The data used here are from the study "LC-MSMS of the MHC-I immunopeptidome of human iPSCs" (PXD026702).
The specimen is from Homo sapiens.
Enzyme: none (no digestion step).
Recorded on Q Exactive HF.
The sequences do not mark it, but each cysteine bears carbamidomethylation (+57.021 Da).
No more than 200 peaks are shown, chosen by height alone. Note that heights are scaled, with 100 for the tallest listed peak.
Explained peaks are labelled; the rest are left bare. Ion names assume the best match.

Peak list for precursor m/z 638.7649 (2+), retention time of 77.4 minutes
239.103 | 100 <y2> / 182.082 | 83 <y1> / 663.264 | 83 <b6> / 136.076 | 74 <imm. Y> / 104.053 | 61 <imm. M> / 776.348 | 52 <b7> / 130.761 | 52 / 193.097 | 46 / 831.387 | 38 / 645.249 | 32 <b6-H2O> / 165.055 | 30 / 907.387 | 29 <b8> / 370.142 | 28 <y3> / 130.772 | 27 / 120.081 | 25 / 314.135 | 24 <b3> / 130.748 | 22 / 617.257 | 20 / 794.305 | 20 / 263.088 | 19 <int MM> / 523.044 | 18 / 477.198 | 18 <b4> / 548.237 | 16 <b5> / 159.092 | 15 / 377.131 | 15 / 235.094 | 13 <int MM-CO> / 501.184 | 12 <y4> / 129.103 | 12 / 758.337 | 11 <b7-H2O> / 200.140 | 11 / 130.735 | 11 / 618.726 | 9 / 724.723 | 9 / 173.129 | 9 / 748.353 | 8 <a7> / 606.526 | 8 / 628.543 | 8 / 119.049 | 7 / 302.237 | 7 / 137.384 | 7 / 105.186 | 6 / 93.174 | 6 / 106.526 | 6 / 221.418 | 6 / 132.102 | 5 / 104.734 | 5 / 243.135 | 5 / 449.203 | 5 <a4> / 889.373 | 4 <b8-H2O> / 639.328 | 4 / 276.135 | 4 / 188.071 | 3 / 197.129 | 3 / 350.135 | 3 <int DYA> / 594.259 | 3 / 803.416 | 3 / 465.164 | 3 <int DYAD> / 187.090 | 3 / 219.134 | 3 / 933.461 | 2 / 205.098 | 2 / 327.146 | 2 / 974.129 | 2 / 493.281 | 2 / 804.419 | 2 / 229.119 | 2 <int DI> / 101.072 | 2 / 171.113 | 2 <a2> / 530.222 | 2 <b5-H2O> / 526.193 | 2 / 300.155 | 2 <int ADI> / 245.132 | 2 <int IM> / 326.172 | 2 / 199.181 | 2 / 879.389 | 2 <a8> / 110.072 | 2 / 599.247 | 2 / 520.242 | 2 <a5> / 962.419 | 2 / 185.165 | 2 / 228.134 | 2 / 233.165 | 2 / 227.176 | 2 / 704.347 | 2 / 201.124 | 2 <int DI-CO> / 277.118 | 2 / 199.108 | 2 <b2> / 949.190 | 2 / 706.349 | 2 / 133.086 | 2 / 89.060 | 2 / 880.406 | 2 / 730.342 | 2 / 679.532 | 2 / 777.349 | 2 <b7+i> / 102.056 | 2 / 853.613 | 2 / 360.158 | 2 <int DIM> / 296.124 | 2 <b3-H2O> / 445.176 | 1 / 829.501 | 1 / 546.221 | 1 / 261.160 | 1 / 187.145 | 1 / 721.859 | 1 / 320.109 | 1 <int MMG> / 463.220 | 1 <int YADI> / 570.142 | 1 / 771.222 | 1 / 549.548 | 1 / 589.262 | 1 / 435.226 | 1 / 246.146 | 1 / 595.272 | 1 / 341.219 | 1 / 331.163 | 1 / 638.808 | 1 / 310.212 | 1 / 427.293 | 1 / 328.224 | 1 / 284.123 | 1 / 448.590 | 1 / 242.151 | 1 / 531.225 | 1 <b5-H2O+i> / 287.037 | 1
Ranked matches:
* PTDYADIMMGY (very strong)
Mods: none
Chemical formula: C56H81N11O19S2
Theoretical neutral mass: 1275.5152 Da
Error: +0.1 ppm
Intensity explained: 55%
Backbone bonds with an ion: 9 of 10
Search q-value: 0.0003
From protein: Zinc finger CCCH domain-containing protein 7B (ZC3H7B, Q9UGR2)
Protein positions: 832-842
Protein's organism: Homo sapiens
Neutral mass: 1275.515 Da